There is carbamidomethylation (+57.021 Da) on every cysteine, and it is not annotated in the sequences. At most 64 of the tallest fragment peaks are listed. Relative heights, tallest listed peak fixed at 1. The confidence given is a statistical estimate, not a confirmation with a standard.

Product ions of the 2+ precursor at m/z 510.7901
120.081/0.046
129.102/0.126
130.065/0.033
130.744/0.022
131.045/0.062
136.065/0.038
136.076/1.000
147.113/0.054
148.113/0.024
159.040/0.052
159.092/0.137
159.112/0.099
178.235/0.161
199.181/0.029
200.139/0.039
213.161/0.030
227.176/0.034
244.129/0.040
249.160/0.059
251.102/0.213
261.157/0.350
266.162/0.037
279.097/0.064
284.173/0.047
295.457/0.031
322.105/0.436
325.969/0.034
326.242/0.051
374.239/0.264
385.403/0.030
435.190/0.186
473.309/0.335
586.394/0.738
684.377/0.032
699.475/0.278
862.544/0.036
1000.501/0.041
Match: (carb)-DYLLVINK
ID confidence: highly likely
Mods: carbamylation on the N-terminus | Formula: C47H77N11O14 | Precursor error: +0.5 ppm | Share of listed intensity explained: 78% | Bonds covered: 7 of 7 | Residues the ladder does not order: none
Labelled peaks:
* 129.102 = y1-H2O
* 131.045 = a1
* 136.076 = Y immonium
* 147.113 = y1
* 159.040 = b1
* 199.181 = int. LL-CO
* 213.161 = int. LV
* 227.176 = int. LL
* 244.129 = y2-NH3
* 261.157 = y2
* 322.105 = b2
* 326.242 = int. LLV
* 374.239 = y3
* 435.190 = b3
* 473.309 = y4
* 586.394 = y5
* 699.475 = y6
* 862.544 = y7

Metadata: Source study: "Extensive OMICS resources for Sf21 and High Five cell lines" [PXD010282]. The study covers Spodoptera frugiperda and Trichoplusia ni. Experimental condition: strain: High Five; material: cells; extract: tryptic peptides, high pH reversed-phase prefractionated; method: MaxQuant Andromeda peak list, HCD FTMS. Cleaved with trypsin. Where isotope peaks gave a fragment's charge, it was converted to its singly charged m/z.